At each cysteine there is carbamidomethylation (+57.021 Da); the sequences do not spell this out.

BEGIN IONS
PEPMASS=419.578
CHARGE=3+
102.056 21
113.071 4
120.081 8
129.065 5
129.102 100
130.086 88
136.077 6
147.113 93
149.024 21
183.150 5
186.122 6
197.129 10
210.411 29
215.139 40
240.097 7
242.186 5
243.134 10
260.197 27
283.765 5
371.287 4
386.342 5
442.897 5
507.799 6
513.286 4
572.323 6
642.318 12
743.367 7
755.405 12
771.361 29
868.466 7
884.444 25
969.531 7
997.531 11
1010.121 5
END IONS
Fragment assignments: 129.102 -> y1-H2O | 147.113 -> y1 | 130.086 -> y1-NH3 | 215.139 -> a2 | 260.197 -> y2 | 884.444 -> b7 | 102.056 -> immonium E | 755.405 -> b6 | 997.531 -> b8 | 243.134 -> b2 | 969.531 -> a8 | 572.323 -> y9++ | 507.799 -> y8++ | 242.186 -> y2-H2O
Proposed sequence: LEQLRDEILK
Confidence in the match: high, 99%
Modified residues: none
Calculated mass: 1255.7136 Da
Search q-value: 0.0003
Observed mass: 1255.712 Da
Order not shown by the fragments: Q3-D6

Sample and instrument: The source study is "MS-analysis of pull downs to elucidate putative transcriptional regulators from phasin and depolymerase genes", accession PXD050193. Taxonomy: Cupriavidus necator H16. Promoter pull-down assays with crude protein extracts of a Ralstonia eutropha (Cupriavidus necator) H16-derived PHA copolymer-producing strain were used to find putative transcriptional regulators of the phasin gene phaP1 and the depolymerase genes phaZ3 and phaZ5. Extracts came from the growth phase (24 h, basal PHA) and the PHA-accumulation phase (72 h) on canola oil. The sample: strain: Re2058/pCB113 (derived from H16); material: promoter pull-down eluate from crude protein extract; medium: mineral salts medium with canola oil and urea; treatment: promoter DNA pull-down. The proteins had been digested by trypsin. These spectra were measured on Q Exactive HF. These are deconvoluted peaks, so an ion of higher charge, the precursor included, can appear at its 1+ m/z.